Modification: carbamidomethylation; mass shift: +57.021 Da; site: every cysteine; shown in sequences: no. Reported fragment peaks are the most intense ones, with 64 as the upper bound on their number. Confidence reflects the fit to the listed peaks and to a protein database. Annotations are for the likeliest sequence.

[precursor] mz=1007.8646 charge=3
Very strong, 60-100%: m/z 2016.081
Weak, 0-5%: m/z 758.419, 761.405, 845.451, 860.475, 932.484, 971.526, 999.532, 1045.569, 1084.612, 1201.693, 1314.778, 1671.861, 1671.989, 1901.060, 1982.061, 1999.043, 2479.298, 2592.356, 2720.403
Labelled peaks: y7 at 761.405; y8 +V at 860.475; y16 at 1671.861; y23 at 2479.298; y24 +L at 2592.356; y26 +GA at 2720.403
Sequence: LSTGALEESVLLHPAVVDCAVVGLEDSLK (0.60); or anything else (0.40)

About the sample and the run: This one is from Danio rerio. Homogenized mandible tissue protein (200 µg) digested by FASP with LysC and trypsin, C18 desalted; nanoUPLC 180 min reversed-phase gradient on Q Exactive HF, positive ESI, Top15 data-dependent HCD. Sample conditions: material: regenerating mandible tissue. Proteins were digested with trypsin. Spectra from Q Exactive HF. The software merged each recognised isotope cluster into one peak at charge 1.